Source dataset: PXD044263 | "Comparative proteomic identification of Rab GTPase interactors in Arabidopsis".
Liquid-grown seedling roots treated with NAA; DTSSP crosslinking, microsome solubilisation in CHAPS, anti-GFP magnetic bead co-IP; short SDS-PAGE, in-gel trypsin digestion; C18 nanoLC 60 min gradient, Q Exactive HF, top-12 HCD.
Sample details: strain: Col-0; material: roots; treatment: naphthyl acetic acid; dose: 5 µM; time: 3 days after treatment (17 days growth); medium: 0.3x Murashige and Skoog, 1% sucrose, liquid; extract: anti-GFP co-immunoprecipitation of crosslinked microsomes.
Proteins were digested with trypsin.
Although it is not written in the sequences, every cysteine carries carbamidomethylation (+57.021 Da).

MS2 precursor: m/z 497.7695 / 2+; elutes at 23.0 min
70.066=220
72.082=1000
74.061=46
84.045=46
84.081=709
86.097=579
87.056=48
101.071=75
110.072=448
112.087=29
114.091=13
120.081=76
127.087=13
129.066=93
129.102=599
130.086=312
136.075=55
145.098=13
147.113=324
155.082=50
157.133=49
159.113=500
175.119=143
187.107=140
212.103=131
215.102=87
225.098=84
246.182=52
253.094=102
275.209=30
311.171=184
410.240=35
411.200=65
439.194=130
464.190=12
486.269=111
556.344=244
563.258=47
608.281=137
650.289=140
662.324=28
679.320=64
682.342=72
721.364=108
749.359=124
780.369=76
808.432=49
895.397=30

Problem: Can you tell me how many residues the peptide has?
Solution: A total of 9 residues.

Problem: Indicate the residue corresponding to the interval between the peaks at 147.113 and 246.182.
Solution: Spacing 99.069 -> valine (V), residue mass 99.068.

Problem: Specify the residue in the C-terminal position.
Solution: K, that is, lysine.

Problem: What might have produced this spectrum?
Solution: SVDHPNVVK
Probability correct: 99%

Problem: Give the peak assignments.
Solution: imm(P) = 70.066 | imm(V) = 72.082 | imm(K-NH3) = 84.081 | imm(N) = 87.056 | imm(H) = 110.072 | y1-H2O = 129.102 | y1-NH3 = 130.086 | y1 = 147.113 | a2 = 159.113 | b2 = 187.107 | internal-PN = 212.103 | internal-VD = 215.102 | internal-DH-CO = 225.098 | y2 = 246.182 | internal-DH = 253.094 | internal-PNV = 311.171 | internal-PNVV = 410.240 | a4 = 411.200 | b4 = 439.194 | internal-DHPN = 464.190 | y5 = 556.344 | b6 = 650.289 | a7 = 721.364 | b7 = 749.359 | y7 = 808.432